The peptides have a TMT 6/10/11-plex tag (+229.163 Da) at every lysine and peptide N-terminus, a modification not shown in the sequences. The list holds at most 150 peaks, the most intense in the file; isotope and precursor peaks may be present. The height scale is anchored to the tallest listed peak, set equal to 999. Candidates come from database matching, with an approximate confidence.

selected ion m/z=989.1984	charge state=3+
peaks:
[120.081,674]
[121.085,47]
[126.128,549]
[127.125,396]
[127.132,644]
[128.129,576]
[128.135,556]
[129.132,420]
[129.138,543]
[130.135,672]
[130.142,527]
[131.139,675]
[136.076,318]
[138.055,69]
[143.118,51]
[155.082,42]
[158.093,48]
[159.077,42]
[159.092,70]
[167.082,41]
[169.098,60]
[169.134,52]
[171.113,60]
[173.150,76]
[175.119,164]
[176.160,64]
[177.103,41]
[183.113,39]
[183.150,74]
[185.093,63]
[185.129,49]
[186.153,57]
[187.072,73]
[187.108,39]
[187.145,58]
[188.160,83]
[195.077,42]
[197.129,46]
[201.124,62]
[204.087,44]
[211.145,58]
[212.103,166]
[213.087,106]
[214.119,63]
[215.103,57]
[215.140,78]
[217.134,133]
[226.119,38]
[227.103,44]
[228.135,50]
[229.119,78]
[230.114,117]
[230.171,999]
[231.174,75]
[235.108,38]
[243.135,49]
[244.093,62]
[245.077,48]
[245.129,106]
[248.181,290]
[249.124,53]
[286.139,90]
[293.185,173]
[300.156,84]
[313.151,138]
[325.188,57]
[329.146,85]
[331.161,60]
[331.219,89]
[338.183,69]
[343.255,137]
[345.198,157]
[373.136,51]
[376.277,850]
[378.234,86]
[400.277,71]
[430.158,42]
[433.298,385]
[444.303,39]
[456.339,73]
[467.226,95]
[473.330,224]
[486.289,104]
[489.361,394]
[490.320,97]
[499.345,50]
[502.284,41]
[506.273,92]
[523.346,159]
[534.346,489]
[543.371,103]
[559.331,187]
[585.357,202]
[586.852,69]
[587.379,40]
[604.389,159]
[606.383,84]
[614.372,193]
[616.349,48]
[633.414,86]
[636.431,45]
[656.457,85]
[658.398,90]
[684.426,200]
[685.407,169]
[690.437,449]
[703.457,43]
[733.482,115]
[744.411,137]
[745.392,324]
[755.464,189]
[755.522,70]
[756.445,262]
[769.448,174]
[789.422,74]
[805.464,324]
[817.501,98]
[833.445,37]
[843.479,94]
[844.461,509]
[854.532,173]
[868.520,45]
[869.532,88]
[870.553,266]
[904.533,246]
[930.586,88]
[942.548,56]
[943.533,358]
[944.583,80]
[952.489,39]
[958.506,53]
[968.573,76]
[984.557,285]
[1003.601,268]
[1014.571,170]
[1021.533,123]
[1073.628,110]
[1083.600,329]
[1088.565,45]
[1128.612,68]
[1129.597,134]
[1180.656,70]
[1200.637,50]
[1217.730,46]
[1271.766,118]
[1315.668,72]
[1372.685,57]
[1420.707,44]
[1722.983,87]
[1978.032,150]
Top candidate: GAQVVAVNDPFIALDYM[+15.9949]VYMFK [0.50]; else GAQVVAVNDPFIALDYMVYM[+15.9949]FK [0.35]
The peaks do not settle the modification site.
Measured neutral mass: 2964.573 Da
Assignments under the best match: [(376.277, "y1"), (523.346, "y2"), (486.289, "b3"), (585.357, "b4"), (684.426, "b5"), (755.464, "b6"), (854.532, "b7"), (968.573, "b8"), (1083.600, "b9"), (1180.656, "b10"), (300.156, "int ALD"), (329.146, "int VND"), (120.081, "imm F"), (136.076, "imm Y"), (230.171, "tag ion"), (126.128, "tag reporter"), (127.125, "tag reporter"), (127.132, "tag reporter"), (128.129, "tag reporter"), (128.135, "tag reporter"), (129.132, "tag reporter"), (129.138, "tag reporter"), (130.135, "tag reporter"), (130.142, "tag reporter"), (131.139, "tag reporter"), (121.085, "imm F M+1"), (231.174, "tag ion M+1")]

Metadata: Whole animals (pooled for small species); reduction with TCEP, alkylation with IAA, trypsin digestion and TMT 10-plex labelling on SP3 beads; nano-UPLC C18 150-min gradient, chip-based ESI, Q Exactive HCD. Conditions of this sample: organism: Eulimnogammarus verrucosus; material: whole body; mixed conditions: heat shock (24.6 °C, 24 h), control 6 °C before and after exposition, pooled reference. Proteins were subjected to digestion with trypsin. Recorded on Q Exactive. Where isotope peaks gave a fragment's charge, it was converted to its singly charged m/z.